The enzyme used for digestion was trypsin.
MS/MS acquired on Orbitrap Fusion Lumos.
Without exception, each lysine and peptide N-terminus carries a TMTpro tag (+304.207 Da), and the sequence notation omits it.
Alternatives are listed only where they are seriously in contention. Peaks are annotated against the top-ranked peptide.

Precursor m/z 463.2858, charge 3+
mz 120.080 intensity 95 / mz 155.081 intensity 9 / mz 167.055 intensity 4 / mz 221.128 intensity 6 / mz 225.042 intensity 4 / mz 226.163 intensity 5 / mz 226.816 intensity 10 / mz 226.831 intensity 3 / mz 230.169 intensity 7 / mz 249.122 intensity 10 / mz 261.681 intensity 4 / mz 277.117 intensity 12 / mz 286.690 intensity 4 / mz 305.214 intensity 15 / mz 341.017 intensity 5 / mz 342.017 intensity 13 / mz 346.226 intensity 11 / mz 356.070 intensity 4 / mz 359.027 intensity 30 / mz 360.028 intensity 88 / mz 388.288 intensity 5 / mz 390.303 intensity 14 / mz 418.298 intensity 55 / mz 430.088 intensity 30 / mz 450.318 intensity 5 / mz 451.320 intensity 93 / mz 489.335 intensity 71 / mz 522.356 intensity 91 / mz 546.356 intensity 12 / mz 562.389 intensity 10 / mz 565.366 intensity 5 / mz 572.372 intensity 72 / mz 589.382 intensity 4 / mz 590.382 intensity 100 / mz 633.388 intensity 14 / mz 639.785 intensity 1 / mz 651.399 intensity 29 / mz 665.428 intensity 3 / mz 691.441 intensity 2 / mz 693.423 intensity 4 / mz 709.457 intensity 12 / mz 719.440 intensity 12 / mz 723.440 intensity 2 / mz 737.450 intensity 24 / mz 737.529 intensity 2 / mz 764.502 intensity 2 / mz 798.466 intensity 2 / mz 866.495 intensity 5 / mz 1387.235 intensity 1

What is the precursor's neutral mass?
The m/z less the proton mass (1.00728), all multiplied by 3, is 1386.836 Da.

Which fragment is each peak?
120.08  imm. F
221.13  int. TF-CO
226.16  y1(2+)
249.12  int. TF
261.68  y2(2+)
277.12  int. FE
305.21  tag ion
390.30  a1
418.30  b1
451.32  y1
489.34  b2
522.36  y2
562.39  a3
572.37  b3-H2O
590.38  b3
633.39  y3-H2O
651.40  y3
709.46  a4
719.44  b4-H2O
737.45  b4
798.47  y4
866.50  b5

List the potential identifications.
LATFEAK
Confidence in the match: 0.99

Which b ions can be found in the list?
b1, b2, b3, b4 and b5.

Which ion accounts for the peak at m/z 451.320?
What appears at m/z 451.320 is y1, namely the last residue (K), charge 1+.

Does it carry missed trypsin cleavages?
None present.